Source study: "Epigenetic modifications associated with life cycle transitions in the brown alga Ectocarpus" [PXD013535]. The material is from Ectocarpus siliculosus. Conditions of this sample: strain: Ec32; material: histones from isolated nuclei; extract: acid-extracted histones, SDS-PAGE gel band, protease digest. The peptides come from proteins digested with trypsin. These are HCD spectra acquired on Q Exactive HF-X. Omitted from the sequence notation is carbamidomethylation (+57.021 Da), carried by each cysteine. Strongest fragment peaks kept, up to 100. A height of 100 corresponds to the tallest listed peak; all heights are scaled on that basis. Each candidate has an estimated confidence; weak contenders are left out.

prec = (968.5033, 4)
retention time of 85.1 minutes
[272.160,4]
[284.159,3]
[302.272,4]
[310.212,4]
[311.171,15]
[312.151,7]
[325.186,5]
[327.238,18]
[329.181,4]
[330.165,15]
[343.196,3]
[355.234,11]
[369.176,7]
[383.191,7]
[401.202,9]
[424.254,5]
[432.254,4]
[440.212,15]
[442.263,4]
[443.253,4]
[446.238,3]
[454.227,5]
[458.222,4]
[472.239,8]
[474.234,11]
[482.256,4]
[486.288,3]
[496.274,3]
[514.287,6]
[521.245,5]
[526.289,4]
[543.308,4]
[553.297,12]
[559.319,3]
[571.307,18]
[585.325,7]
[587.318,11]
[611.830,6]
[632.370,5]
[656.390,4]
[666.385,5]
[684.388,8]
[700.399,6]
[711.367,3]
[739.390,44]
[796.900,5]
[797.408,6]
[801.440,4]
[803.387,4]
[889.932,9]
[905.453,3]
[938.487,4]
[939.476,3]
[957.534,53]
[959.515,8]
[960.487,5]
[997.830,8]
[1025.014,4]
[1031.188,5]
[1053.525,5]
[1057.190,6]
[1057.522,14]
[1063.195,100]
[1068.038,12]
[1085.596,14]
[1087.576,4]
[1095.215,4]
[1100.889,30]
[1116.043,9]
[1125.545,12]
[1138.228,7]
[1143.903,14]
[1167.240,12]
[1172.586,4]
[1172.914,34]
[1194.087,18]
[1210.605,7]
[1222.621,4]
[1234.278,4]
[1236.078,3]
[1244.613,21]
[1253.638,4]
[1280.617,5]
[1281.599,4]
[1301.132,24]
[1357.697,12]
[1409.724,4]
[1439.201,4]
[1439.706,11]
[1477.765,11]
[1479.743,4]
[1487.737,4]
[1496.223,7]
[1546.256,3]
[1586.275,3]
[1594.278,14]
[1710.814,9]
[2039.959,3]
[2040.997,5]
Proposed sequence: VAALSELPVNYILTHDSIGVGEDGPTHQPVETVSGLR (99%)
Modified residues: none
Molecular formula: C170H272N46O57
Calculated monoisotopic mass: 3869.9799 Da
Precursor mass error: +1.1 ppm
Cleavages seen: 23 of 36
Source protein: transketolase (Esi_0002_0327, D7FQF5)
Protein positions: 514-550
Protein's organism: Ectocarpus siliculosus
Residues whose order the peaks leave open: V1-A2, P8-V9, S17-G19, G21-E22, G24-T26, P29-E31, T32-V33, S34-R37
Matched peaks:
internal ALS: 272.160
internal LPV: 310.212
internal PVN: 311.171
internal LSE-H2O: 312.151
internal QPV: 325.186
a4: 327.238
internal LSE: 330.165
internal AALS: 343.196
b4: 355.234
internal ALSE: 401.202
b5-H2O: 424.254
y4: 432.254
b5: 442.263
internal QPVE: 454.227
internal PVNY: 474.234
y5-NH3: 514.287
y10++: 543.308
b6-H2O: 553.297
b6: 571.307
internal PVNYI: 587.318
y11++: 611.830
y6: 632.370
a7: 656.390
b7-H2O: 666.385
b7: 684.388
internal PVNYIL: 700.399
y14++: 739.390
y15++: 796.900
y15++ 13C: 797.408
y17++: 889.932
y26+++: 905.453
y18++: 939.476
y9: 957.534
b18-NH3++: 960.487
y28+++: 997.830
y30+++: 1063.195
y21++: 1068.038
y10: 1085.596
y31+++: 1100.889
y22++: 1125.545
y32+++: 1143.903
y33+++: 1172.914
y23++: 1194.087
y34+++: 1210.605
y35+++: 1234.278
y24-NH3++: 1236.078
y24++: 1244.613
y25++: 1301.132
y26++: 1357.697
y27++: 1439.201
y27++ 13C: 1439.706
y14: 1477.765
y28-NH3++: 1487.737
y28++: 1496.223
y30++: 1594.278